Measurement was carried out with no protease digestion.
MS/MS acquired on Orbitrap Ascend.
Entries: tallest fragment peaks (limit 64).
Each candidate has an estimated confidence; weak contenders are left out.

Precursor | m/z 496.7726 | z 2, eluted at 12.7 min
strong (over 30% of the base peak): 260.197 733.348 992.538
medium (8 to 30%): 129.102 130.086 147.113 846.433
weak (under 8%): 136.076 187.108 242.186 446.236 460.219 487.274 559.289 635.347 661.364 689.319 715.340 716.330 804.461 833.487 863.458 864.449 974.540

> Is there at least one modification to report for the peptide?
None.

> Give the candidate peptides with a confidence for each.
STTRATDLK [99%]

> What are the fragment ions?
y1-H2O = 129.102, y1-NH3 = 130.086, y1 = 147.113, y2-H2O = 242.186, y2 = 260.197, b4 = 446.236, b7-H2O = 715.340, b7 = 733.348, y7 = 804.461, b8 = 846.433, prec = 992.538

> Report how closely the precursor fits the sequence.
Since the calculated m/z is 496.7722, the error works out to +0.8 ppm.

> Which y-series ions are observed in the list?
y1, y2 and y7.

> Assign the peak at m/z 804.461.
m/z 804.461 is assigned as y7, that is, the last 7 residues (TRATDLK), charge 1+.